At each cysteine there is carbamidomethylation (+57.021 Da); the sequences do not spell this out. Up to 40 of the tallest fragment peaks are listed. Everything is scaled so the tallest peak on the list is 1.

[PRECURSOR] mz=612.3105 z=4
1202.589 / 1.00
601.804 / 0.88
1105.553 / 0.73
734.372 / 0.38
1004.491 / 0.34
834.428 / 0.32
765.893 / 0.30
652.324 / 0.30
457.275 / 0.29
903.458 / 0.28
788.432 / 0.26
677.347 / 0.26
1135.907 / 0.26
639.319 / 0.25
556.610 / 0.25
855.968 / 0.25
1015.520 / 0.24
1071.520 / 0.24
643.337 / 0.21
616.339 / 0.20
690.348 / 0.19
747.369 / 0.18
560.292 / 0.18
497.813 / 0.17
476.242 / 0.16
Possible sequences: {"ASSTALFTHAGVTPTTDDQIREK": "90%"}
Calculated mass: 2445.2136 Da
Precursor mass error: -0.3 ppm
Backbone bonds with an ion: 10 of 22
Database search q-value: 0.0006
Measured neutral mass: 2445.213 Da
Residues whose order the peaks leave open: A1-S3, T4-L6, F7-T8, A10-V12, D18-K23
Ion assignments:
556.610  y15(3+)
601.804  y10(2+)
639.319  y17(3+)
652.324  y11(2+)
734.372  y20(3+)
765.893  y14(2+)
788.432  y6
834.428  y15(2+)
903.458  y7
1004.491  y8
1105.553  y9
1202.589  y10

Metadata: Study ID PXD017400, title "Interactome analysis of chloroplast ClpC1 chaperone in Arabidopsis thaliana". Species: Arabidopsis thaliana. Sample details: material: rosette leaf, StrepTactin affinity eluate. The proteins had been digested by trypsin. Data were collected on Q Exactive.